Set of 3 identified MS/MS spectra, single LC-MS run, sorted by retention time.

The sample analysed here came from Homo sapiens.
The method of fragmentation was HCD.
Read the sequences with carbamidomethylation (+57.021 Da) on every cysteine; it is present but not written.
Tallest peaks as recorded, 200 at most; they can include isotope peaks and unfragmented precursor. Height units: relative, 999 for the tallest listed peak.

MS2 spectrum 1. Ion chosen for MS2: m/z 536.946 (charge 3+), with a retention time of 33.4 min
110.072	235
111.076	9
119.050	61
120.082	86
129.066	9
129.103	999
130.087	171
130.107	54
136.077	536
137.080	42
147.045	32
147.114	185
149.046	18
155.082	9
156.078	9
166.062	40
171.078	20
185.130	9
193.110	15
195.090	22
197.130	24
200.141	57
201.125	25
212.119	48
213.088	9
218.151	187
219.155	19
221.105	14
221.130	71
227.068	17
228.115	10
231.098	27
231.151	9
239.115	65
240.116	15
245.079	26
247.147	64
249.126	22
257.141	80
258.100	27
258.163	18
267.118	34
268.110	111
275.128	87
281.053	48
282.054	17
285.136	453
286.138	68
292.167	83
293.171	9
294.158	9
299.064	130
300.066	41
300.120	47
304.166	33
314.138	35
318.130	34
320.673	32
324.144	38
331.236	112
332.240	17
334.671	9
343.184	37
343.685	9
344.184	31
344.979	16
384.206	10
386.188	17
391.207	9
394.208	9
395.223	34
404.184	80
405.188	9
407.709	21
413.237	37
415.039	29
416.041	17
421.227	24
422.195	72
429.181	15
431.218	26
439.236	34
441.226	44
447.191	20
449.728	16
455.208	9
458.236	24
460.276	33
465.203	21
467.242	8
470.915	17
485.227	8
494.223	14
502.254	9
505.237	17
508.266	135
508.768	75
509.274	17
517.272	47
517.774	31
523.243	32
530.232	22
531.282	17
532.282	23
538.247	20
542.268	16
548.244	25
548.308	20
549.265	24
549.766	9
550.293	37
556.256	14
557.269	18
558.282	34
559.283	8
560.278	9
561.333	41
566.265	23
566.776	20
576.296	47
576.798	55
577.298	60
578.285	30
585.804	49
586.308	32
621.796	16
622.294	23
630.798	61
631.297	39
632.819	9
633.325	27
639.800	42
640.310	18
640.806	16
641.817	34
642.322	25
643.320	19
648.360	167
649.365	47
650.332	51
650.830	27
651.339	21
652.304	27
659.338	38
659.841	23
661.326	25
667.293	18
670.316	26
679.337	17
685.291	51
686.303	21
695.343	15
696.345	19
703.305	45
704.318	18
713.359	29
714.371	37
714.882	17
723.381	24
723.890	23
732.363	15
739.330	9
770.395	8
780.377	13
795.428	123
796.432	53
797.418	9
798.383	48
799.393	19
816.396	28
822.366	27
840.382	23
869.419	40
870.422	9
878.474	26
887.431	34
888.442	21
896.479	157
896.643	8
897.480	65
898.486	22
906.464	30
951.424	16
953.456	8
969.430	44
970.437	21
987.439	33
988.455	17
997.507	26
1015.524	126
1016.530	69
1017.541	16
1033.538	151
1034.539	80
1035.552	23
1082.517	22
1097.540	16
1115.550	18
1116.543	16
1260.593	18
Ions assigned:
* 147.114 = y1
* 218.151 = y2
* 331.236 = y3
* 460.276 = y4
* 561.333 = y5
* 648.360 = y6
* 795.428 = y7
* 896.479 = y8
* 1033.538 = y9
* 517.272 = y9^2
* 585.804 = y10^2
* 659.338 = y11^2
* 723.381 = y12^2
* 292.167 = b2
* 439.236 = b3
* 576.296 = b4
* 713.359 = b5
* 407.709 = b6^2
* 639.800 = b10^2
* 696.345 = b11^2
* 129.103 = y1-H2O
* 130.087 = y1-NH3
* 200.141 = y2-H2O
* 201.125 = y2-NH3
* 878.474 = y8-H2O
* 1015.524 = y9-H2O
* 508.266 = y9-H2O^2
* 576.798 = y10-H2O^2
* 650.332 = y11-H2O^2
* 421.227 = b3-H2O
* 558.282 = b4-H2O
* 695.343 = b5-H2O
* 1260.593 = b10-H2O
* 630.798 = b10-H2O^2
* 185.130 = internal-IA
* 213.088 = internal-TE-H2O
* 221.105 = internal-HT-H2O
* 221.130 = internal-TF-CO
* 231.098 = internal-TE
* 239.115 = internal-HT
* 249.126 = internal-TF
* 257.141 = internal-FH-CO
* 275.128 = internal-HH
* 285.136 = internal-FH
* 300.120 = internal-STE-H2O
* 318.130 = internal-STE
* 344.184 = internal-TEI
* 386.188 = internal-HTF
* 422.195 = internal-FHH
* 431.218 = internal-STEI
* 465.203 = internal-FSTE
* 523.243 = internal-FHHT
* 550.293 = internal-KFHH
* 110.072 = H immonium
* 120.082 = F immonium
* 136.077 = Y immonium
* 111.076 = H immonium 13C
* 130.107 = y1-H2O 13C
* 137.080 = Y immonium 13C
* 219.155 = y2 13C
* 240.116 = internal-HT 13C
* 286.138 = internal-FH 13C
* 293.171 = b2 13C
* 332.240 = y3 13C
* 508.768 = y9-H2O^2 13C
* 509.274 = y9-H2O^2 13C2
* 517.774 = y9^2 13C
* 559.283 = b4-H2O 13C
* 577.298 = y10-H2O^2 13C
* 586.308 = y10^2 13C
* 631.297 = b10-H2O^2 13C
* 649.365 = y6 13C
* 650.830 = y11-H2O^2 13C
* 659.841 = y11^2 13C
* 723.890 = y12^2 13C
* 796.432 = y7 13C
* 897.480 = y8 13C
* 898.486 = y8 13C2
* 1016.530 = y9-H2O 13C
* 1017.541 = y9-H2O 13C2
* 1034.539 = y9 13C
First choice: YKFHHTFSTEIAK
Posterior probability: 99%
Alternatives: -
PTMs: none | Intensity explained: 68%

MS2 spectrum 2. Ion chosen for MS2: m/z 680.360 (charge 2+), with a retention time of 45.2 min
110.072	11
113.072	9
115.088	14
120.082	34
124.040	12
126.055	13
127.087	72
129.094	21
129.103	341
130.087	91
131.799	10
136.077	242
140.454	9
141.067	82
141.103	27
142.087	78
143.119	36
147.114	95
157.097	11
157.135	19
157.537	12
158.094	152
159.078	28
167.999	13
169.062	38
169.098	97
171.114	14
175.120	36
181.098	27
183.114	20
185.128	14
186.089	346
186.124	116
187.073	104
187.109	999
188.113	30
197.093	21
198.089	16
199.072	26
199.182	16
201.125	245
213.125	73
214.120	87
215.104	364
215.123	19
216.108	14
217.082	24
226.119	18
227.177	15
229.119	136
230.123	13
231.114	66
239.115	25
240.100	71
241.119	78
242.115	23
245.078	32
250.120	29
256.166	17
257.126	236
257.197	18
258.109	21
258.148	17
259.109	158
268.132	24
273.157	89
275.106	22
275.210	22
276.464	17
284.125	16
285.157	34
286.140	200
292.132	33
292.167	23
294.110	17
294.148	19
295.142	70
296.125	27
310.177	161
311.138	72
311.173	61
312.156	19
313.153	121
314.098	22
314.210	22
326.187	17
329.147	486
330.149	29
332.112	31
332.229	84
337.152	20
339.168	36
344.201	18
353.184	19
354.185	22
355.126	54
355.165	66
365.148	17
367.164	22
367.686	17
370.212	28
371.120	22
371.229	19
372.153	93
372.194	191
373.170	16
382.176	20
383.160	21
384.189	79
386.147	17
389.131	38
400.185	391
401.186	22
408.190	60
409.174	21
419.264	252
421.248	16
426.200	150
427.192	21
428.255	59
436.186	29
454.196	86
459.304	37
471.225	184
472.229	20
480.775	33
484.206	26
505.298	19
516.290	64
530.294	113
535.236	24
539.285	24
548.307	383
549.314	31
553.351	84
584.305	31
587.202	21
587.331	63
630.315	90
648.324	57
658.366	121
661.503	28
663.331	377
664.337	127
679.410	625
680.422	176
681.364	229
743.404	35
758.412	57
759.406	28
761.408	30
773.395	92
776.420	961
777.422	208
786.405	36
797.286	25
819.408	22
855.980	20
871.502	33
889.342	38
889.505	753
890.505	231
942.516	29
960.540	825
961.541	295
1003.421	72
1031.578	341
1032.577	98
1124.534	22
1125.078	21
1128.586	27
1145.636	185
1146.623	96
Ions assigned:
* 147.114 = y1
* 275.210 = y2
* 332.229 = y3
* 419.264 = y4
* 548.307 = y5
* 663.331 = y6
* 776.420 = y7
* 889.505 = y8
* 960.540 = y9
* 480.775 = y9^2
* 1031.578 = y10
* 516.290 = y10^2
* 215.104 = b2
* 329.147 = b3
* 400.185 = b4
* 471.225 = b5
* 584.305 = b6
* 129.103 = y1-H2O
* 130.087 = y1-NH3
* 257.197 = y2-H2O
* 530.294 = y5-H2O
* 758.412 = y7-H2O
* 1128.586 = y11-NH3
* 197.093 = b2-H2O
* 311.138 = b3-H2O
* 382.176 = b4-H2O
* 383.160 = b4-NH3
* 454.196 = b5-NH3
* 187.109 = a2
* 157.135 = internal-AI-CO
* 158.094 = internal-NA-CO
* 185.128 = internal-AI
* 186.089 = internal-NA
* 186.124 = internal-GK
* 199.072 = internal-ES-H2O
* 199.182 = internal-IL-CO
* 201.125 = internal-LD-CO
* 214.120 = internal-VN
* 217.082 = internal-ES
* 227.177 = internal-IL
* 229.119 = internal-LD
* 245.078 = internal-DE
* 256.166 = internal-AAI
* 257.126 = internal-NAA
* 273.157 = internal-SGK
* 285.157 = internal-VNA
* 314.098 = internal-DES-H2O
* 332.112 = internal-DES
* 370.212 = internal-NAAI
* 389.131 = internal-DESG
* 188.113 = a2 13C
* 215.123 = internal-VN 13C
* 216.108 = b2 13C
* 230.123 = internal-LD 13C
* 330.149 = b3 13C
* 401.186 = b4 13C
* 472.229 = b5 13C
* 549.314 = y5 13C
* 664.337 = y6 13C
* 777.422 = y7 13C
* 890.505 = y8 13C
* 961.541 = y9 13C
* 1032.577 = y10 13C
First choice: DVNAAILDESGKK
Posterior probability: 99%
Alternatives: -
PTMs: none | Intensity explained: 63%

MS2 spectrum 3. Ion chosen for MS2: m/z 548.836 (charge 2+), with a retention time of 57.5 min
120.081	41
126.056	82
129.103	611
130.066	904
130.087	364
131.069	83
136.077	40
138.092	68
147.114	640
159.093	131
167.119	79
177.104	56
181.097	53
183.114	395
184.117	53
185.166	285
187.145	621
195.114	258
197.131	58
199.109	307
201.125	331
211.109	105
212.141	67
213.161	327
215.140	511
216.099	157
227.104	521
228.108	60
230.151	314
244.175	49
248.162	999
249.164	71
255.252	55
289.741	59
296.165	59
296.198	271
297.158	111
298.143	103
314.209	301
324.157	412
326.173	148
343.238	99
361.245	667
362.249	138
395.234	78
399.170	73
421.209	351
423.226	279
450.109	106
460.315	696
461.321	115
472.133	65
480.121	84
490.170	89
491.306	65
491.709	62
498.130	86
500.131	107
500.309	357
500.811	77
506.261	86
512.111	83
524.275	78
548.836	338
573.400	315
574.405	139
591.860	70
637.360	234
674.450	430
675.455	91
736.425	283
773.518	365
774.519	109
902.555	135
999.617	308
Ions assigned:
* 147.114 = y1
* 248.162 = y2
* 361.245 = y3
* 460.315 = y4
* 573.400 = y5
* 674.450 = y6
* 773.518 = y7
* 902.555 = y8
* 999.617 = y9
* 500.309 = y9^2
* 195.114 = b2
* 324.157 = b3
* 423.226 = b4
* 524.275 = b5
* 637.360 = b6
* 736.425 = b7
* 129.103 = y1-H2O
* 130.087 = y1-NH3
* 230.151 = y2-H2O
* 343.238 = y3-H2O
* 491.306 = y9-H2O^2
* 177.104 = b2-H2O
* 506.261 = b5-H2O
* 167.119 = a2
* 296.165 = a3
* 395.234 = a4
* 548.836 = p^2
* 183.114 = internal-VT-H2O
* 185.166 = internal-LV-CO
* 187.145 = internal-TL-CO
* 197.131 = internal-TL-H2O
* 199.109 = internal-PE-CO
* 201.125 = internal-VT
* 213.161 = internal-LV
* 215.140 = internal-TL
* 227.104 = internal-PE
* 296.198 = internal-VTL-H2O
* 314.209 = internal-VTL
* 326.173 = internal-PEV
* 184.117 = internal-VT-H2O 13C
* 228.108 = internal-PE 13C
* 249.164 = y2 13C
* 362.249 = y3 13C
* 461.321 = y4 13C
* 500.811 = y9^2 13C
* 574.405 = y5 13C
* 675.455 = y6 13C
* 774.519 = y7 13C
First choice: PPEVTLVLTK
Posterior probability: 99%
Alternatives: -
PTMs: none | Intensity explained: 80%